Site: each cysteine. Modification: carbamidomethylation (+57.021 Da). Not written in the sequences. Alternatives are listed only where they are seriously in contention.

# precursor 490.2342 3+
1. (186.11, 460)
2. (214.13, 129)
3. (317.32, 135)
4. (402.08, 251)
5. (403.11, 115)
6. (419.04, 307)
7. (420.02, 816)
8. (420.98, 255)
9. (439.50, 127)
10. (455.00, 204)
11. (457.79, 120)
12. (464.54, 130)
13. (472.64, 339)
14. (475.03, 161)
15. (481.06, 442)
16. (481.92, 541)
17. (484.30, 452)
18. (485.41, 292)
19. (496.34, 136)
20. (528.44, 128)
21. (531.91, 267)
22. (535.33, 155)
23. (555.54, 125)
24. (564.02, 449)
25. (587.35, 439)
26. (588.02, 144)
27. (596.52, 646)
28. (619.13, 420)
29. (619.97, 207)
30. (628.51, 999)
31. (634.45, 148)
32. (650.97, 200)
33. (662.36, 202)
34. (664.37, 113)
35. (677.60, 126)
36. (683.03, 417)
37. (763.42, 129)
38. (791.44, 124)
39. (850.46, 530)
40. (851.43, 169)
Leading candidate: NVEAM[+15.9949]SGM[+15.9949]EGRKK
Probability: 90%
Modifications: oxidation on M5 and oxidation on M8
Molecular formula: C57H101N19O22S2
Share of listed intensity explained: 24%
Bonds covered: 4 of 12
Protein's organism: Pogona vitticeps
Precursor neutral mass: 1467.681 Da
Order not shown by the fragments: N1-V2, S6-K13
Peak labels:
628.51,y11++
186.11,a2+
484.30,prec-H2O+++
564.02,y10++
455.00,y8++
214.13,b2+
528.44,y9++

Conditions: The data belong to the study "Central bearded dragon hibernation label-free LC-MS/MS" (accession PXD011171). The biological source of the sample is Pogona vitticeps. Digest: trypsin. Acquisition was done on Orbitrap Fusion Lumos. Fragment tolerance: 0.5 m/z.